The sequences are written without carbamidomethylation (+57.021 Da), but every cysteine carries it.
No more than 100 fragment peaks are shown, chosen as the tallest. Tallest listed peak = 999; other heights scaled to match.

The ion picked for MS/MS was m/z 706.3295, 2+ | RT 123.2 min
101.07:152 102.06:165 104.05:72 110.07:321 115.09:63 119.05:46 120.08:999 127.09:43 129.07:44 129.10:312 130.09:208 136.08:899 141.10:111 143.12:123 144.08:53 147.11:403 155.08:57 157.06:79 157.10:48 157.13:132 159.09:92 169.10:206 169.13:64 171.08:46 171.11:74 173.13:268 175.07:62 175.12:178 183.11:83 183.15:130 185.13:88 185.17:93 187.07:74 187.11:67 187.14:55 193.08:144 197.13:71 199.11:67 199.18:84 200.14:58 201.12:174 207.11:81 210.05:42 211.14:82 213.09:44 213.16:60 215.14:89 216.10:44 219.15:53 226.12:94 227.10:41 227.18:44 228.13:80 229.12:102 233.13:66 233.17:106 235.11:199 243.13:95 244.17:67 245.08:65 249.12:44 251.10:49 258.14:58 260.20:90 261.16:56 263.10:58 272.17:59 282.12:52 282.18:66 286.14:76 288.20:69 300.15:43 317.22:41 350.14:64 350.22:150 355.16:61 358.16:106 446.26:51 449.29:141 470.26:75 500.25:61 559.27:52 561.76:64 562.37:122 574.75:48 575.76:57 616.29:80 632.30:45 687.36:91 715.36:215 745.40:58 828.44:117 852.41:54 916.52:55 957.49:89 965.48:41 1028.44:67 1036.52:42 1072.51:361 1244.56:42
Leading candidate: CRQ(+0.98)LGVLEDFSS (likely)
Annotated peaks: 193.08 -> y2, 559.27 -> b4, 616.29 -> b5, 715.36 -> b6, 828.44 -> b7, 957.49 -> b8, 1072.51 -> b9, 175.07 -> y2-18, 687.36 -> a6, 102.06 -> E immonium, 120.08 -> F immonium

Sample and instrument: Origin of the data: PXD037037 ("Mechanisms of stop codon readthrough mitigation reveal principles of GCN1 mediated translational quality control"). Organisms in this study: Caenorhabditis elegans and Homo sapiens. Protein digestion was performed with trypsin. Acquired on Q Exactive HF with HCD.